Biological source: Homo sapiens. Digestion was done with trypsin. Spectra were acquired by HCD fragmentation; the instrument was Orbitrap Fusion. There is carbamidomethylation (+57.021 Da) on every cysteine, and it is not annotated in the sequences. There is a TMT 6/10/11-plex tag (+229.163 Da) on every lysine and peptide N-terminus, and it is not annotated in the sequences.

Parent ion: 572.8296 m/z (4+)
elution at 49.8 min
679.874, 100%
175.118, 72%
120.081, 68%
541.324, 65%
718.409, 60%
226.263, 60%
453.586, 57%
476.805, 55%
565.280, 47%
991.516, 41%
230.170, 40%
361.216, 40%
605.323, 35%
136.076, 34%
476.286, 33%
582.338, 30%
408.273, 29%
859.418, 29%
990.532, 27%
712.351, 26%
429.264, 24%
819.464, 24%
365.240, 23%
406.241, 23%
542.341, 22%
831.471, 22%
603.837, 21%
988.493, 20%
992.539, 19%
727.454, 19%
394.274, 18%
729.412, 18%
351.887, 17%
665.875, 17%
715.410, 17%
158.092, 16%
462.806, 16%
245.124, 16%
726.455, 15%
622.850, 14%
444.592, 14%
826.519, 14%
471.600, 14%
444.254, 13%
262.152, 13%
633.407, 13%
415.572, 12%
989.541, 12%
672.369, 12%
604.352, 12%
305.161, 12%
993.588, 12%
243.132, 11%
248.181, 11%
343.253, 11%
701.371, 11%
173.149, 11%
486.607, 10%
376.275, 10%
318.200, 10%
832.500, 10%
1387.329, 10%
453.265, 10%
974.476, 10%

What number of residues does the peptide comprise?
Peptide length = 15 residues.

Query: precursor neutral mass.
Subtract 1.00728 from the m/z and multiply the result by 4: 2287.289 Da.

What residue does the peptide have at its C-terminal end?
R, arginine.

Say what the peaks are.
136.076 (Y immonium), 158.092 (y1-NH3), 175.118 (y1), 230.170 (whole tag), 243.132 (int. LE), 245.124 (y2-NH3), 262.152 (y2), 318.200 (b4+++), 361.216 (b5+++), 408.273 (b3++), 415.572 (b6+++), 453.586 (b7+++), 476.286 (y4), 476.805 (b4++), 486.607 (b8+++), 541.324 (b5++), 605.323 (y5), 622.850 (b6++), 679.874 (b7++), 701.371 (y6-NH3), 718.409 (y6), 729.412 (b8++)

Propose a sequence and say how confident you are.
EKVHEYNVLLETLSR
Probability correct: 99%

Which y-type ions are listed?
y1, y2, y4, y5 and y6.

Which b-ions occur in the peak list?
b3, b4, b5, b6, b7 and b8.

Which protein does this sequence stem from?
Alpha-2-macroglobulin receptor-associated protein (LRPAP1, P30533), residues 181 to 195.